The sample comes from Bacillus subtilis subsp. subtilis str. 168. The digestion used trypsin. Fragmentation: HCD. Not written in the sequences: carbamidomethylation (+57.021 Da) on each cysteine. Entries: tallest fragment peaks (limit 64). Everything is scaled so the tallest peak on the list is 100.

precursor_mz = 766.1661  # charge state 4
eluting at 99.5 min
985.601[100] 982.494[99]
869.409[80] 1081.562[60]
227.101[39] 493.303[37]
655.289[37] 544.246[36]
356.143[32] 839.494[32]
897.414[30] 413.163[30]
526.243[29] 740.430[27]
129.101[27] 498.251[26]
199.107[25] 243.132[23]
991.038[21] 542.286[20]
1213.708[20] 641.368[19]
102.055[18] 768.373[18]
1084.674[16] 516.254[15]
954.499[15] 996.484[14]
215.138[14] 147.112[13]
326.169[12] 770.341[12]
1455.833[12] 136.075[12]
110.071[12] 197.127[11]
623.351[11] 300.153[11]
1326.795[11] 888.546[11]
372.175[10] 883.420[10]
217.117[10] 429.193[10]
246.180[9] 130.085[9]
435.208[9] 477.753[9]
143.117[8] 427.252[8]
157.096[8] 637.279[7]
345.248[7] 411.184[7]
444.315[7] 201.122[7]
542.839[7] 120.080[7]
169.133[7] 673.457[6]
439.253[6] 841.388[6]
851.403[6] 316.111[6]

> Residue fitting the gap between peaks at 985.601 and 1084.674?
Observed difference: 99.073. Matching residue: valine (V). Residue mass: 99.068.

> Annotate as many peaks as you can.
ion	m/z
y1	147.112
y2	246.180
y3	345.248
y4	444.315
y6	673.457
y8	888.546
y9	985.601
y9^2+	493.303
y10	1084.674
y10^2+	542.839
y11	1213.708
y12	1326.795
y13	1455.833
y18^2+	991.038
b2	157.096
b5	544.246
b8	869.409
b8^2+	435.208
b9	982.494
b10	1081.562
y1-17	130.085
b5-18	526.243
b8-18	851.403
a2	129.101
a5	516.254
a9	954.499
internal PV-28	169.133
internal PV	197.127
internal PE-28	199.107
internal EI-28	215.138
internal PE	227.101
internal EI	243.132
internal EGI	300.153
internal EEG	316.111
internal PVE	326.169
internal PEE	356.143
internal EIE	372.175
internal PEEG	413.163
internal EEGI	429.193
internal PVEI	439.253
internal PSQTK	542.286
internal PEEGIE	655.289
immonium E	102.055
immonium H	110.071
immonium Y	136.075

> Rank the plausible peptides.
VGYSHPVEIVPEEGIEIEVPSQTKVVVK, probability 98%

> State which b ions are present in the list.
b2, b5, b8, b9 and b10.

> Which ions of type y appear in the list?
y1, y2, y3, y4, y6, y8, y9, y10, y11, y12, y13 and y18.